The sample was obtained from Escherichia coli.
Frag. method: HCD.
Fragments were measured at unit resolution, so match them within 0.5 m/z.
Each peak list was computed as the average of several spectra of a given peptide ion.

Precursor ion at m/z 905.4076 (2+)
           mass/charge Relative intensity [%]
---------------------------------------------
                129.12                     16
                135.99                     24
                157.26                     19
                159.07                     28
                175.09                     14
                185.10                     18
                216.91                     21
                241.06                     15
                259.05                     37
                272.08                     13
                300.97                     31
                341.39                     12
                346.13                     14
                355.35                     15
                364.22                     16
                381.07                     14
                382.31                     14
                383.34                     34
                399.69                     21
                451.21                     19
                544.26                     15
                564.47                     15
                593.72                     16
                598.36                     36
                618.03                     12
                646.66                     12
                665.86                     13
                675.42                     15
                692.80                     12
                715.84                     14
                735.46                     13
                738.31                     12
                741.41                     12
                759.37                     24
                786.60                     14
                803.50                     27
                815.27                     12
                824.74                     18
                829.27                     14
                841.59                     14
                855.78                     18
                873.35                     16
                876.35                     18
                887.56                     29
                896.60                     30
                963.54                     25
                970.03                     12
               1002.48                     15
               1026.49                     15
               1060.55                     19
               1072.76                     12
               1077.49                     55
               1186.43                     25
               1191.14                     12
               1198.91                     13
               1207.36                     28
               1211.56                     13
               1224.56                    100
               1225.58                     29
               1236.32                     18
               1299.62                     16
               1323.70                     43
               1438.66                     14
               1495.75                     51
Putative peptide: SVQGDVFNSYDFEFR
Estimated confidence: 99%
Modified residues: none | Calculated monoisotopic mass: 1808.8006 Da | Matched intensity: 40% | Stretches of unproven order: S1-Q3, Y10-D11, E13-F14
Fragment matches: [(135.99, "imm Y"), (157.26, "y1-H2O"), (159.07, "a2"), (175.09, "y1"), (355.35, "b4-NH3"), (451.21, "y3"), (598.36, "y4"), (876.35, "y6"), (896.60, "p-H2O^2"), (963.54, "y7"), (1060.55, "y8-NH3"), (1077.49, "y8"), (1224.56, "y9"), (1225.58, "y9 M+1"), (1323.70, "y10"), (1438.66, "y11"), (1495.75, "y12")]